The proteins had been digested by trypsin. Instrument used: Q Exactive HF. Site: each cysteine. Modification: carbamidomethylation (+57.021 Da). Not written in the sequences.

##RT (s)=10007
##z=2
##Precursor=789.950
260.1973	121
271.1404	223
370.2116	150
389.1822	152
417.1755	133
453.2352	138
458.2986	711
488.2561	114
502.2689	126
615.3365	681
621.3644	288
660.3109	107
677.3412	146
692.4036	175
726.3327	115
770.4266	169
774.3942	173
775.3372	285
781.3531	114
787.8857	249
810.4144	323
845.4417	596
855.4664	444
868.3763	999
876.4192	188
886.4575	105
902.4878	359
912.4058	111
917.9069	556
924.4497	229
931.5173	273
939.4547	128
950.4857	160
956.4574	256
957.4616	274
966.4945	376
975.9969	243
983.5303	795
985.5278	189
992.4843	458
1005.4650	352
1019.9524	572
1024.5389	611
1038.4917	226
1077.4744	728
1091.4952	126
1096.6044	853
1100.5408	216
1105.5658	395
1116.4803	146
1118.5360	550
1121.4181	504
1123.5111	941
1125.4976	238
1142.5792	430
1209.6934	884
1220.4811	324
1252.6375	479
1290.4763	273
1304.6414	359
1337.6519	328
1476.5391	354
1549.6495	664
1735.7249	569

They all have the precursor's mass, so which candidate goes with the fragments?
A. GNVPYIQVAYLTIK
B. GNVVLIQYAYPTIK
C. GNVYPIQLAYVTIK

B - GNVVLIQYAYPTIK.

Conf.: near certain, 99%
Peak annotations: y2 (260.20), b3 (271.14), b4 (370.21), y4 (458.30), y5 (621.36), y6 (692.40), y7 (855.47), y8-NH3 (966.49), y8 (983.53), y9 (1096.60), y10 (1209.69)